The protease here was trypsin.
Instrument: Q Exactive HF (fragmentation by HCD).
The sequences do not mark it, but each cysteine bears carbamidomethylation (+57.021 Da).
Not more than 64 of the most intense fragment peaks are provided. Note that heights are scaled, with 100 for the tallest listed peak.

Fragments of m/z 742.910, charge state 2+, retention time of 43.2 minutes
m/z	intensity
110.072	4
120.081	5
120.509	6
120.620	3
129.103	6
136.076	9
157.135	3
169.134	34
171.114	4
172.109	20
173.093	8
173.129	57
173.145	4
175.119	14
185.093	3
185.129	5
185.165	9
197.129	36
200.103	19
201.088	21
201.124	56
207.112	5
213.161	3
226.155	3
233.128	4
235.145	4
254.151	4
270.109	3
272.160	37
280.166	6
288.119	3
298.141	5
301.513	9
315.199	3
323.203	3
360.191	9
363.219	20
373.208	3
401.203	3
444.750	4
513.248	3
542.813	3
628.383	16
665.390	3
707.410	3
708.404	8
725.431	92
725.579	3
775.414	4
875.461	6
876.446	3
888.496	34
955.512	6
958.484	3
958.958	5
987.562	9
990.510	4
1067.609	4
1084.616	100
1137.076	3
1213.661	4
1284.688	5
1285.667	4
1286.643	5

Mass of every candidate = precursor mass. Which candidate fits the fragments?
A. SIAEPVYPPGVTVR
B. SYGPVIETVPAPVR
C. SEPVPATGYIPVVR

Option A. Matches (b and y ions) = 14 for A, 1 for B and 1 for C.

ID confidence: 99%
What each peak is: immonium Y 136.076, IA-CO internal 157.135, PV-CO internal 169.134, AE-CO internal 173.093, a2 173.129, y1 175.119, IA internal 185.129, PV internal 197.129, AE internal 201.088, b2 201.124, b3-H2O 254.151, b3 272.160, AEP internal 298.141, PVY internal 360.191, y7²⁺ 363.219, a4 373.208, b4 401.203, y8²⁺ 444.750, y10²⁺ 542.813, y6 628.383, y7-NH3 708.404, y7 725.431, y8 888.496, y9 987.562, y10 1084.616, y11 1213.661, y12 1284.688